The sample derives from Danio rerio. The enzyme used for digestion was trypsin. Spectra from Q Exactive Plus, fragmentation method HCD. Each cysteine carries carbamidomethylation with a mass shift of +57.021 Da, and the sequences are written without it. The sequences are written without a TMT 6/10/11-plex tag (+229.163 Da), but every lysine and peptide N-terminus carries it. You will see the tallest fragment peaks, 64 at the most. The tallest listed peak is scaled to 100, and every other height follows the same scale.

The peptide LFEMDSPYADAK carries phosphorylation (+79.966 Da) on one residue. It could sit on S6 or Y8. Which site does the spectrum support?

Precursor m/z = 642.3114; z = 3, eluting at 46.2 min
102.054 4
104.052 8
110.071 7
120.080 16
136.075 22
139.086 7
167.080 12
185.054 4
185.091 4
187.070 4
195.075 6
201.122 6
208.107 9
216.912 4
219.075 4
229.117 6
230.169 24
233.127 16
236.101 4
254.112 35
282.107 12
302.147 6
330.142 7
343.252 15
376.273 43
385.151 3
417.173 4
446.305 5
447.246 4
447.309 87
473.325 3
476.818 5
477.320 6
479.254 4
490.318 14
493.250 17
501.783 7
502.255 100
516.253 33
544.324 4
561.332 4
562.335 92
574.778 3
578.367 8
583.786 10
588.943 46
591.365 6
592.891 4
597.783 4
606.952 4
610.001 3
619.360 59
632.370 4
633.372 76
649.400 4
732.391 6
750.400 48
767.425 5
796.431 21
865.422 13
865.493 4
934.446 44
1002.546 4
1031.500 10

It is on S6, making the peptide LFEMDS[Phospho]PYADAK. Localization to S6 is in line with y6^2 at 447.246 and y5 at 796.431; localization to Y8 is not.

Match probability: 0.99
Peak annotations:
- y1, 376.273
- y2, 447.309
- y3, 562.335
- y4, 633.372
- y5, 796.431
- y6^2, 447.246
- b1, 343.252
- b2, 490.318
- b3, 619.360
- b4, 750.400
- b5, 865.422
- y3-18, 544.324
- b4-18, 732.391
- b6-98, 934.446
- b7-98, 1031.500
- a3, 591.365
- internal AD, 187.070
- imm. E, 102.054
- imm. M, 104.052
- imm. F, 120.080
- imm. Y, 136.075
- cleaved tag, 230.169